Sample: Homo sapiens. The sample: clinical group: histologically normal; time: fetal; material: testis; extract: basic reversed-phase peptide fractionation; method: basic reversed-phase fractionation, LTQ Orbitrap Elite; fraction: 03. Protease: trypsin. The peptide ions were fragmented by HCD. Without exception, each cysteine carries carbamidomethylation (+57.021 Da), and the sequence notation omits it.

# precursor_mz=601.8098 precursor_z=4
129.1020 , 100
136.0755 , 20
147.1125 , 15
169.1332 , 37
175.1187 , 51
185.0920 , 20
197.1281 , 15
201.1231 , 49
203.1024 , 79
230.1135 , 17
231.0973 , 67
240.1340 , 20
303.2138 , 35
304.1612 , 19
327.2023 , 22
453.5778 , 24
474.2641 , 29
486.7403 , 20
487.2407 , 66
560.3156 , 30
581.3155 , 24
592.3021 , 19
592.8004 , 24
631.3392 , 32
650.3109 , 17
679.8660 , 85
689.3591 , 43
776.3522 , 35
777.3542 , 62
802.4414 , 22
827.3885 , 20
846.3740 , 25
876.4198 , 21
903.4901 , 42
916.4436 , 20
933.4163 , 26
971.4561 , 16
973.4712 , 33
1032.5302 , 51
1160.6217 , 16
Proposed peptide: TETQEKN[Deamidated]TLPTKETIEQEKR
Confidence in the match: 65%
Close rivals: TETQ[Deamidated]EKNTLPTKETIEQEKR 30%
Taxon: Homo sapiens | Precursor neutral mass: 2403.210 Da
Interpreted peaks for the leading candidate:
y1: 175.12
a2: 203.10
TQ internal: 230.11
b2: 231.10
y2: 303.21
PTK internal: 327.20
y11(3+): 453.58
y4: 560.32
y10(2+): 631.34
y11(2+): 679.87
y5: 689.36
y6: 802.44
y7: 903.49
b8: 933.42
y8: 1032.53
y9: 1160.62